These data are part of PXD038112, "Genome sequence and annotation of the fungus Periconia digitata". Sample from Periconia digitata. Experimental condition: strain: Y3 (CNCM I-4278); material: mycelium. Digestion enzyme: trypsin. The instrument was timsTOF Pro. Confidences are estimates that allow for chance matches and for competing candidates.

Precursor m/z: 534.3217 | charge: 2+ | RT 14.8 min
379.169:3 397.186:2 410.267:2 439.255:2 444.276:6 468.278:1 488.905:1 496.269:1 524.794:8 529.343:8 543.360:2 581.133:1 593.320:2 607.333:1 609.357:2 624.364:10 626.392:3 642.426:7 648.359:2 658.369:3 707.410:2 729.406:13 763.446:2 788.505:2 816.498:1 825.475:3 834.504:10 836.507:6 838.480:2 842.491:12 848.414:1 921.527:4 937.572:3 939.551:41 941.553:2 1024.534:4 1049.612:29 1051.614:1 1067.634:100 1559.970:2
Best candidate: KPLADVPLSK
Estimated probability: 99%
Modifications: none; Precursor error: -9.2 ppm; Intensity explained: 68%; Bond coverage: 7 of 9; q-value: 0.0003; Species: Periconia digitata
Fragment assignments:
1067.63 precursor
939.55 y9
729.41 y7
842.49 y8
624.36 b6
834.50 b8
444.28 y4
921.53 b9
658.37 y6
825.48 y8-NH3
593.32 int. PLADVP
410.27 b4
816.50 b8-H2O
496.27 int. PLADV
607.33 b6-NH3